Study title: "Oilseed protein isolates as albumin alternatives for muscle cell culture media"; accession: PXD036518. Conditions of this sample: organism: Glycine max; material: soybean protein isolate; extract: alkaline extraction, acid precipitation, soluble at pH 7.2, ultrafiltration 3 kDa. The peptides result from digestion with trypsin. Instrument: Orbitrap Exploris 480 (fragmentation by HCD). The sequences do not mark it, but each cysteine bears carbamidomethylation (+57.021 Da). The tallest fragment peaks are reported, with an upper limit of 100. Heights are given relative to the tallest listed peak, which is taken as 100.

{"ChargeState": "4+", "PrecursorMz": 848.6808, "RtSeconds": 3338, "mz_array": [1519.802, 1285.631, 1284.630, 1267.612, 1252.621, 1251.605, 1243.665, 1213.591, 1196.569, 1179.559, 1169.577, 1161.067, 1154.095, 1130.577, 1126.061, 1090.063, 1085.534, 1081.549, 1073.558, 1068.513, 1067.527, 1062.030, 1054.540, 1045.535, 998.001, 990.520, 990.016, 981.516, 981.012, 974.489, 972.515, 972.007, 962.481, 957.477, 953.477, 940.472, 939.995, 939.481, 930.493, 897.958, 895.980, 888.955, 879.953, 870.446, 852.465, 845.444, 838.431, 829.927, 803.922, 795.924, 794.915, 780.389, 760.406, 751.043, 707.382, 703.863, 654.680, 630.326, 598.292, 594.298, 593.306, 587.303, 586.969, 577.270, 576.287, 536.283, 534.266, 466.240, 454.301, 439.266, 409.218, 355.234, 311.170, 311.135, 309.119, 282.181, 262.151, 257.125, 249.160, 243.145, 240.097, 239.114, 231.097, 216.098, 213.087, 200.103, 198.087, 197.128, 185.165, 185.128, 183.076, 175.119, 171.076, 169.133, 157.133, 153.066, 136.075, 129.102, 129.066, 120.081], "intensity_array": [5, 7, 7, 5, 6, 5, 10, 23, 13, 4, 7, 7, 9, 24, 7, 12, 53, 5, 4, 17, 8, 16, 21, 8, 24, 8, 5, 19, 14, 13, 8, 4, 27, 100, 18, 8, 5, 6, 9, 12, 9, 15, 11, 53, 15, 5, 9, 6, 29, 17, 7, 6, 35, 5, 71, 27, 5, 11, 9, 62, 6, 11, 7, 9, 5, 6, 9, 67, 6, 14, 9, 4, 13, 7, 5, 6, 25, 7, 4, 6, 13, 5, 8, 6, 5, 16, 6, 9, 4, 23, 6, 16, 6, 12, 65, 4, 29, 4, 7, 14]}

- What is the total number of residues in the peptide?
  30 residues in total.

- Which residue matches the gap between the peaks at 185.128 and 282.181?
  A residue mass of 97.053, that of proline (P), matches the observed gap of 97.053.

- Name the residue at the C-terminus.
  Residue: arginine (R).

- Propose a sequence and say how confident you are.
  AIPVNKPGRFESFFLSSTEAQQSYLQGFSR (0.99)

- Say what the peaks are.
  957.477  y8
707.382  y6
466.240  y4
157.133  a2
594.298  y5
1085.534  y9
870.446  y7
136.075  imm(Y)
262.151  y2
1213.591  y10
185.128  b2
1054.540  b19^2
981.516  b18-NH3^2
795.924  b14^2
1068.513  y9-NH3
200.103  internal AQ
175.119  y1
852.465  b15^2
439.266  internal PVNK
120.081  imm(F)
981.012  b18-H2O^2
311.170  internal PVN
1196.569  y10-NH3
169.133  internal PV-CO
1090.063  b20^2
197.128  internal PV
577.270  y5-NH3
930.493  b17-H2O^2
1154.095  b21^2
534.266  y9-H2O^2
409.218  y3
598.292  y10-H2O^2
895.980  b16^2
1045.535  b19-H2O^2
1067.527  y9-H2O
231.097  internal TE
990.520  b18^2 13C
257.125  internal QQ
1285.631  y11 13C
1284.630  y11
198.087  internal QS-H2O
243.145  internal NK
282.181  b3
216.098  internal QS
1252.621  b23-H2O^2
990.016  b18^2
576.287  y5-H2O
1081.549  b20-NH3^2
213.087  internal TE-H2O
1267.612  y11-NH3

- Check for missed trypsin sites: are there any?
  Missed cleavages: 1; C-terminal to R9.

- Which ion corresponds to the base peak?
  What appears at m/z 957.477 is y8, namely the last 8 residues (SYLQGFSR), charge 1+.